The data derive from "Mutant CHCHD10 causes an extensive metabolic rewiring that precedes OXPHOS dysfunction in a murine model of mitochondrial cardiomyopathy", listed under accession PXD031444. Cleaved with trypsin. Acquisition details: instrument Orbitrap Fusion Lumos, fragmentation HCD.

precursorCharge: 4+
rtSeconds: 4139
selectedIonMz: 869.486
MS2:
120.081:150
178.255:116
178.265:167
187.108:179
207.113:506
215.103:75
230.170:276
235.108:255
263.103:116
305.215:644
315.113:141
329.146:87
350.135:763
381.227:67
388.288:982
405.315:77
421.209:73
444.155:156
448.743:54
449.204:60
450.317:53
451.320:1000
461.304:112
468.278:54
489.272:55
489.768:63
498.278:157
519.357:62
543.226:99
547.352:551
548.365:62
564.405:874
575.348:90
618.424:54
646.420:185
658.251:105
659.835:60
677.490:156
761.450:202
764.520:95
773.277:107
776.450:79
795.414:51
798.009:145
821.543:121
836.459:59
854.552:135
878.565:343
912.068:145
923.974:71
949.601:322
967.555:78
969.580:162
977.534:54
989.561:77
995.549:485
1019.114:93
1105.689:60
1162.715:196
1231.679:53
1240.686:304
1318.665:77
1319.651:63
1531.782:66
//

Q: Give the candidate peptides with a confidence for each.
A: SFDVNK(+304.21)PGC(+57.02)EVDDLK(+304.21)GGVAGGSILK(+304.21) - 0.99

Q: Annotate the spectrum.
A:
451.320: y1
564.405: y2
677.490: y3
764.520: y4
821.543: y5
878.565: y6
949.601: y7
1105.689: y9
1162.715: y10
798.009: y11^2+
854.552: y12^2+
912.068: y13^2+
969.580: y14^2+
1019.114: y15^2+
1240.686: y19^2+
235.108: b2
350.135: b3
449.204: b4
995.549: b6
498.278: b6^2+
1231.679: y19-H2O^2+
977.534: b6-H2O
489.272: b6-H2O^2+
489.768: b6-NH3^2+
207.113: a2
421.209: a4
967.555: a6
187.108: internal-DV-CO
215.103: internal-DV
263.103: internal-FD
315.113: internal-PGC(+57.02)
329.146: internal-DVN
444.155: internal-PGC(+57.02)E
519.357: internal-NK(+304.21)-CO
543.226: internal-PGC(+57.02)EV
547.352: internal-NK(+304.21)
646.420: internal-VNK(+304.21)
658.251: internal-PGC(+57.02)EVD
761.450: internal-DVNK(+304.21)
776.450: internal-DDLK(+304.21)
120.081: imm(F)
305.215: cleaved tag